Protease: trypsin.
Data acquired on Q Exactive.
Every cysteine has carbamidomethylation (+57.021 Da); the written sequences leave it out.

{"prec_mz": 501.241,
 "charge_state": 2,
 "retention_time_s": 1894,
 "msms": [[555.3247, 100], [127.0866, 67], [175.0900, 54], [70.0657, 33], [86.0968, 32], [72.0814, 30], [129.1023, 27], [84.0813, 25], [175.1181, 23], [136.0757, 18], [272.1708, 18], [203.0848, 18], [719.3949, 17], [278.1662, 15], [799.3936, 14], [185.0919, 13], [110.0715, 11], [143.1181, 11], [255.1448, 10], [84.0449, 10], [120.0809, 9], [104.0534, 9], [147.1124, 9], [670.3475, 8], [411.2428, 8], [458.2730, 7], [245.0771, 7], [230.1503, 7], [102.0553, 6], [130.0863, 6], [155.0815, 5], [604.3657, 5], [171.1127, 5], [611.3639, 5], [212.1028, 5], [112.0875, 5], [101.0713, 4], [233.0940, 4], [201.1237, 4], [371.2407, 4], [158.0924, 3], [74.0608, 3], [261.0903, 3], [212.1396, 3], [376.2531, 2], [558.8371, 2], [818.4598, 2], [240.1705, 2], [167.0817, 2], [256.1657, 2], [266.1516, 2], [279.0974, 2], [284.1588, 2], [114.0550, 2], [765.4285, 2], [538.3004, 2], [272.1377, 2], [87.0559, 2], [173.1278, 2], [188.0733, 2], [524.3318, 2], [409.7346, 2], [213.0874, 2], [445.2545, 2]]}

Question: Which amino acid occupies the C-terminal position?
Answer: The residue is arginine (R).

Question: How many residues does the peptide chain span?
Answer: The peptide has 9 residues.

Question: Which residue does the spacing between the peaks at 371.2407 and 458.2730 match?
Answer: A residue mass of 87.0320, that of serine (S), matches the observed gap of 87.0323.

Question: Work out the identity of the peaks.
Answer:
175.1181 y_1
272.1708 y_2
371.2407 y_3
458.2730 y_4
555.3247 y_5
278.1662 y_5++
670.3475 y_6
799.3936 y_7
203.0848 b_2
158.0924 y_1-NH3
255.1448 y_2-NH3
538.3004 y_5-NH3
175.0900 a_2
167.0817 int(PS-H2O)
185.0919 int(PS)
213.0874 int(DP)
233.0940 int(ME-CO)
245.0771 int(ED)
261.0903 int(ME)
266.1516 int(PSV-H2O)
284.1588 int(PSV)
70.0657 imm. P
72.0814 imm. V
84.0449 imm. E-H2O
102.0553 imm. E
104.0534 imm. M
112.0875 imm. R-NH3

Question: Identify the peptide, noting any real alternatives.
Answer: AMEDPSVPR [confident, 99%]

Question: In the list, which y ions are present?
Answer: y1, y2, y3, y4, y5, y6 and y7.

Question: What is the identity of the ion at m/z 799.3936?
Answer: m/z 799.3936 corresponds to y_7, i.e. the last 7 residues (EDPSVPR), charge 1+.

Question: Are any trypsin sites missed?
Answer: No missed sites.

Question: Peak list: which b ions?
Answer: b2.